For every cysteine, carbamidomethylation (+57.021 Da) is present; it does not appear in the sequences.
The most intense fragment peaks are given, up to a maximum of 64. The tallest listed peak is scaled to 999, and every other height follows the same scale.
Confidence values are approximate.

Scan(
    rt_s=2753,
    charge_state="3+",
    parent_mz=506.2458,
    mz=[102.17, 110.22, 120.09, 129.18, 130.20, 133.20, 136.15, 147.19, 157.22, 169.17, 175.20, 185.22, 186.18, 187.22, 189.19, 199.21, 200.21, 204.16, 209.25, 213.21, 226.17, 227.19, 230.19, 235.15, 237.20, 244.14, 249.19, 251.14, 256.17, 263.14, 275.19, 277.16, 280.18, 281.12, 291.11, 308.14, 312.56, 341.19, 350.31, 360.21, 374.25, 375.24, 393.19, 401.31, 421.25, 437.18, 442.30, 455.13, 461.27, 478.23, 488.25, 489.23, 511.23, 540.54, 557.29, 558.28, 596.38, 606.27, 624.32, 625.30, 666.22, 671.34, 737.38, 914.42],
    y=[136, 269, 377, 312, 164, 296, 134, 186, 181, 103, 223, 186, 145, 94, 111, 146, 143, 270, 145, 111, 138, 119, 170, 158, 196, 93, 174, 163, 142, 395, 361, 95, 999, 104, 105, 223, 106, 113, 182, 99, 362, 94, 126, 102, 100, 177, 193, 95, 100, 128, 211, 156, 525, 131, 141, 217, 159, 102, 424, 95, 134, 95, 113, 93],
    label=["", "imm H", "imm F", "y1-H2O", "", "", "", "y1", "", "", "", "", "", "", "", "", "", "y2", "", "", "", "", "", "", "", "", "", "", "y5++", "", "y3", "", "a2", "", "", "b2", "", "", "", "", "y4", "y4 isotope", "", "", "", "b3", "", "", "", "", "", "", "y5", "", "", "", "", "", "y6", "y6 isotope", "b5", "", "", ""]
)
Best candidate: CFENDNIIHVAGK
Probability correct: 99%
Lower-ranked matches: none close
Modified residues: only the fixed ones | Elemental formula: C65H101N19O21S | Calculated monoisotopic mass: 1515.7140 Da

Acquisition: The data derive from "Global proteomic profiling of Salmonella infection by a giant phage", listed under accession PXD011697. The sample was taken from Salmonella phage SPN3US. Sample details: material: cells; medium: M9CA medium with glucose. Proteolysis was carried out with trypsin. Data were collected on Orbitrap Fusion Lumos. MS2 resolution: low (0.5 m/z tolerance).